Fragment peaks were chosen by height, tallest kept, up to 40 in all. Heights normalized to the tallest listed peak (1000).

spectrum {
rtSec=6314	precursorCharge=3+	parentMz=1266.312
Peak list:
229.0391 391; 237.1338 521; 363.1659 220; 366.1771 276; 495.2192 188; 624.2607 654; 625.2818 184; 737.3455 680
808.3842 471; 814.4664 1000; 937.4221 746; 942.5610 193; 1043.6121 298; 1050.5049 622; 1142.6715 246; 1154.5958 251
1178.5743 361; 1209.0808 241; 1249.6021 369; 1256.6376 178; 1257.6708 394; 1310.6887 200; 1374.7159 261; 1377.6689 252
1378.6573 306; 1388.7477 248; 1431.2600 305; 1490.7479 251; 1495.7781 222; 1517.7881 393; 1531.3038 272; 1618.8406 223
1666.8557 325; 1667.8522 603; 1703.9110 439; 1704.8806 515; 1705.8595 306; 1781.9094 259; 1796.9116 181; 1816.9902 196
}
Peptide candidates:
#1 VHEEEIAELQAQIQYAQISVEMDVTKPDLSAALK, high, 99%
Modified residues: none; Chemical formula: C166H270N42O57S; Intensity explained: 61%; Bonds covered: 20 of 33; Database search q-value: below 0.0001
Ion assignments:
| m/z | ion |
|---|---|
| 814.47 | y8 |
| 942.56 | y9 |
| 1043.61 | y10 |
| 1142.67 | y11 |
| 1388.75 | y13 |
| 1517.79 | y14 |
| 1703.91 | y16 |
| 1816.99 | y17 |
| 237.13 | b2 |
| 366.18 | b3 |
| 495.22 | b4 |
| 624.26 | b5 |
| 737.35 | b6 |
| 808.38 | b7 |
| 937.42 | b8 |
| 1050.50 | b9 |
| 1178.57 | b10 |
| 1249.60 | b11 |
| 1377.67 | b12 |
| 1490.75 | b13 |
| 363.17 | internal QYA |

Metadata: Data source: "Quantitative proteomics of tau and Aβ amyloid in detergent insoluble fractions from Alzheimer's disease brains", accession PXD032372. In terms of species, the sample is from Homo sapiens. The digesting enzyme was trypsin. Peptides were fragmented with HCD and the spectra were recorded on Orbitrap Eclipse.